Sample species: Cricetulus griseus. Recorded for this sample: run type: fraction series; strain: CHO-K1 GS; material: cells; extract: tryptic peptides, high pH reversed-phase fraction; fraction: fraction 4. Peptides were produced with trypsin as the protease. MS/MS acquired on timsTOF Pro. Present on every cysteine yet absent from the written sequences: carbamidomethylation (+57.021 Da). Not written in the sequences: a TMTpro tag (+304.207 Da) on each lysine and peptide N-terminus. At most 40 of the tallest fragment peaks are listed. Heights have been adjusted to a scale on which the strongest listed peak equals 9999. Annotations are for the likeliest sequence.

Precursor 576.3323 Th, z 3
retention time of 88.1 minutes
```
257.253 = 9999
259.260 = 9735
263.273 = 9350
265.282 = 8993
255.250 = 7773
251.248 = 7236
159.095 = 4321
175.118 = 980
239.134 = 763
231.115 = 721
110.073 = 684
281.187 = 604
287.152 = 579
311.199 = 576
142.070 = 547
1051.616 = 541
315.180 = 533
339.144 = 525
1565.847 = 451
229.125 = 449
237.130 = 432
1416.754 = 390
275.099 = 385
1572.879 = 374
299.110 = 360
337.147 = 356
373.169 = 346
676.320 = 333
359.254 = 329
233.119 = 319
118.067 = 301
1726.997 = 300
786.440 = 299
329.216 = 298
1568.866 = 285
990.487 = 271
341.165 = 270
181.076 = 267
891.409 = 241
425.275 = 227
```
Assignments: 175.118 (y1), 676.320 (y4), 891.409 (y6), 990.487 (y7), 1726.997 (precursor)
Proposed peptides:
1. KVSQWWER - 0.90
Mods: only the fixed ones; Chemical formula: C68[13C]14H125N17[15N]4O19; Explained intensity: 3%; Backbone bonds with an ion: 4 of 7; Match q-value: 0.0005; Observed mass: 1725.975 Da; Residues the ladder does not order: S3-Q4, W5-E7